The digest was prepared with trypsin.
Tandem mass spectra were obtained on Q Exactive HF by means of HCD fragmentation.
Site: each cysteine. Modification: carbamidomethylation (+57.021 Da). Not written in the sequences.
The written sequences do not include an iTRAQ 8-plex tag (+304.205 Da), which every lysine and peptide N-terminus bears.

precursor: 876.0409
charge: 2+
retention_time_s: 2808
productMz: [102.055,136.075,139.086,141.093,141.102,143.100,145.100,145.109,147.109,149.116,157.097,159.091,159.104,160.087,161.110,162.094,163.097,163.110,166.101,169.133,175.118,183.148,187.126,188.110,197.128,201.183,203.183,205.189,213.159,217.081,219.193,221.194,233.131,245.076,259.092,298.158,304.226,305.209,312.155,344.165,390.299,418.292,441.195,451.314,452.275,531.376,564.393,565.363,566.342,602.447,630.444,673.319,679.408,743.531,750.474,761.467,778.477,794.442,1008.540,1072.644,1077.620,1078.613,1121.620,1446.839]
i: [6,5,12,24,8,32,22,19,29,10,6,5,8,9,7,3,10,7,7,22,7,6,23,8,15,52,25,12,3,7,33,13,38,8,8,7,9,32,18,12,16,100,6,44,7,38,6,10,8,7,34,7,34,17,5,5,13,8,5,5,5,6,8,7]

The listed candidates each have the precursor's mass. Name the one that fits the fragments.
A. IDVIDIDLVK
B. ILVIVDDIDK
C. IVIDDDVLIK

Best fit: B
Ion matches (b and y): 2 for A, 10 for B and 5 for C.

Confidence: high
Assigned peaks: 418.292 = b1; 451.314 = y1; 531.376 = b2; 630.444 = b3; 305.209 = whole tag; 743.531 = b4; 390.299 = a1; 794.442 = y4; 566.342 = y2; 1121.620 = y7; 602.447 = a3; 1008.540 = y6; 1072.644 = b7